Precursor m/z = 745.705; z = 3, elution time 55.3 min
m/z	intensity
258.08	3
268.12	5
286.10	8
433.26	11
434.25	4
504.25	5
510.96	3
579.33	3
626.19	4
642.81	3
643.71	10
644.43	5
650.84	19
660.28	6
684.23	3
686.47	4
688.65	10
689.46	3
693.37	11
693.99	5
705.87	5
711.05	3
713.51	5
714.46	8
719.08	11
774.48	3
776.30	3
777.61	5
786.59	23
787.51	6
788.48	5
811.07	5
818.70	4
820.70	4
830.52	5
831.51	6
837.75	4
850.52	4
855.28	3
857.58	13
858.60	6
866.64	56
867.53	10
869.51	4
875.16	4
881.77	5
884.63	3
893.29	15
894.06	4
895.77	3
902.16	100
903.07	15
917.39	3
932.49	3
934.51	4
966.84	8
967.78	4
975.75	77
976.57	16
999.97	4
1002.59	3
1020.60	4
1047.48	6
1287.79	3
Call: (+27.99)-GSLFAC(+57.02)SVVHEGLHNHLTTK - 80%
Assignments: [(713.51, "y6"), (1020.60, "y9"), (643.71, "y11^2"), (786.59, "y14^2"), (866.64, "y15^2"), (902.16, "y16^2"), (975.75, "y17^2"), (650.84, "y17^3"), (688.65, "y18^3"), (286.10, "b3"), (433.26, "b4"), (504.25, "b5"), (1002.59, "y9-H2O"), (857.58, "y15-H2O^2"), (268.12, "b3-H2O"), (693.37, "y12^2 or b13^2"), (893.29, "y16-H2O^2 or y16-NH3^2"), (966.84, "y17-H2O^2 or y17-NH3^2"), (434.25, "b4 iso1")]

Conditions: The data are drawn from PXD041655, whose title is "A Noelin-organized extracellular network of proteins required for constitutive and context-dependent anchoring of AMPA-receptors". The study covers Mus musculus and Rattus norvegicus. Experimental condition: method: Orbitrap Elite, nanoLC-MS/MS, CID top-10, positive; genotype: Noelin-1 knockout; treatment: affinity purification with anti-Noelin-1 serum. Proteins were proteolysed with trypsin. The fragmentation method was CID. Low-resolution MS/MS; allow 0.5 m/z on fragment masses.